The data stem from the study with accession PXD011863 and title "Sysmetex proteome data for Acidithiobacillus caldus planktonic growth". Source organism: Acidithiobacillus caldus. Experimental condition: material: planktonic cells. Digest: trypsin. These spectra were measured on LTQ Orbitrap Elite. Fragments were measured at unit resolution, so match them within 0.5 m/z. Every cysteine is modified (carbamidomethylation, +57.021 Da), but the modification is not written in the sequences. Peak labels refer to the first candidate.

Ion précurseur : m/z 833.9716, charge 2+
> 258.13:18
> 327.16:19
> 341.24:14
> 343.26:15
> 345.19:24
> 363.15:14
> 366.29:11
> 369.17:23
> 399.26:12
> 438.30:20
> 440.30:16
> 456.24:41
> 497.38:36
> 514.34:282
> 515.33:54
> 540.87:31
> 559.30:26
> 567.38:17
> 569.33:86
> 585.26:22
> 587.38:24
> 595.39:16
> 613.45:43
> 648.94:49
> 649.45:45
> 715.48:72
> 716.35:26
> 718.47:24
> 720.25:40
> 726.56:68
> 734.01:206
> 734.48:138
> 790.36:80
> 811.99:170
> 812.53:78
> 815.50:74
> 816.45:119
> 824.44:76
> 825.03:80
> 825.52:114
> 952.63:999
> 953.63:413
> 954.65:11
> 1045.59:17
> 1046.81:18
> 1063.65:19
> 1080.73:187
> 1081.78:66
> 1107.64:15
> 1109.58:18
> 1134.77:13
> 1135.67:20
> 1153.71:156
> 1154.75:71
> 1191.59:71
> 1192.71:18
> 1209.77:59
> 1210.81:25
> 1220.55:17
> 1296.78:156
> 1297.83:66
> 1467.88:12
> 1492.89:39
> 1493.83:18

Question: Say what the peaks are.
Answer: y4 (514.34); y5 +V (613.45); y6 +L (726.56); y8 +PE (952.63); y9 +K (1080.73); y9++ (540.87); y10 +E (1209.77); y11 +S (1296.78); y11++ (648.94); y13++ +GI (734.01); b6 (587.38); b7 +K (715.48); b8 +P (812.53); b11 +ELV (1153.71); b14 +PLE (1492.89); y4-NH3 (497.38); b5-H2O (440.30); b6-H2O (569.33); b11-H2O (1135.67); a6 (559.30); precursor-H2O++ (825.03); y4 M+1 (515.33); b7 M+1 (716.35); y8 M+1 (953.63); y9 M+1 (1081.78); b11 M+1 (1154.75); y10 M+1 (1210.81); y11 M+1 (1297.83); b14 M+1 (1493.83)

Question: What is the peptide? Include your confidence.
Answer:
#1 TVGISEKPELVPLER [confident, 99%]

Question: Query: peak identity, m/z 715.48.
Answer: The m/z 715.48 peak is b7, meaning the first 7 residues (TVGISEK), charge 1+.